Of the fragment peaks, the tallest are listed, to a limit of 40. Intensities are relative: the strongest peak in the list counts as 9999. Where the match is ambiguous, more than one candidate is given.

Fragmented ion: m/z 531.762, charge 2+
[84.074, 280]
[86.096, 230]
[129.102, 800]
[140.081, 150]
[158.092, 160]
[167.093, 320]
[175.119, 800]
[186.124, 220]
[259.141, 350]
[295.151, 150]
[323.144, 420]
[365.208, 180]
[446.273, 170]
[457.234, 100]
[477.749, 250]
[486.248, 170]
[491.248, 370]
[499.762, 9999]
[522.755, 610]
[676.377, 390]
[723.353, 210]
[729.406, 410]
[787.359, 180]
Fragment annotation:
| m/z | ion |
|---|---|
| 175.119 | y1 |
| 446.273 | y4 |
| 323.144 | b2 |
| 787.359 | b6 |
| 158.092 | y1-NH3 |
| 259.141 | y2-NH3 |
| 676.377 | y6-CH4SO |
| 723.353 | y6-NH3 |
| 167.093 | a1 |
| 295.151 | a2 |
| 499.762 | precursor-CH4SO++ |
| 522.755 | precursor-H2O++ |
Shortlist:
* H[Carbamidomethyl]QM[Oxidation]FAVTR 0.40
* [Carbamidomethyl]-HQM[Oxidation]FAVTR 0.35
These differ only in where the modification sits.
Observed mass: 1061.509 Da

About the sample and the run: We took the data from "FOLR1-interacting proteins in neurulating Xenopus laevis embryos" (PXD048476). The sample is from Xenopus laevis. Digestion enzyme: trypsin. MS used: Q Exactive.